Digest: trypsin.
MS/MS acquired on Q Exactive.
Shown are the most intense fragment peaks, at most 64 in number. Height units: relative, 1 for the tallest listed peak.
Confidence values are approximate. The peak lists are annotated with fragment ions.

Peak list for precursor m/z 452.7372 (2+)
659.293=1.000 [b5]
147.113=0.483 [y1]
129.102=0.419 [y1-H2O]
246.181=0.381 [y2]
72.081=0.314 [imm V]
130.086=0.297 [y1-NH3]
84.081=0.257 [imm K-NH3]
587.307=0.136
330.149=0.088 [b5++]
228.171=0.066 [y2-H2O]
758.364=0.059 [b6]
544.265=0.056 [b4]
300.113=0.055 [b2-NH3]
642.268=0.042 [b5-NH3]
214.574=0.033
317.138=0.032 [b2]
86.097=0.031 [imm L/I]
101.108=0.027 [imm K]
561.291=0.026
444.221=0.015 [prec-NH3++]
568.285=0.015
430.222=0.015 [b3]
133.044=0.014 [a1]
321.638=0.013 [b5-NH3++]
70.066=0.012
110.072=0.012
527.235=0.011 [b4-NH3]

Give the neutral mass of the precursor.
Computed: 903.460 Da. Method: (m/z − 1.00728) × 2.

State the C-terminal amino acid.
Lysine (K).

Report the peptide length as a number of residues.
7 residues long.

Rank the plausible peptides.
{"C(cam)RLNDVK": "probable, 95%"}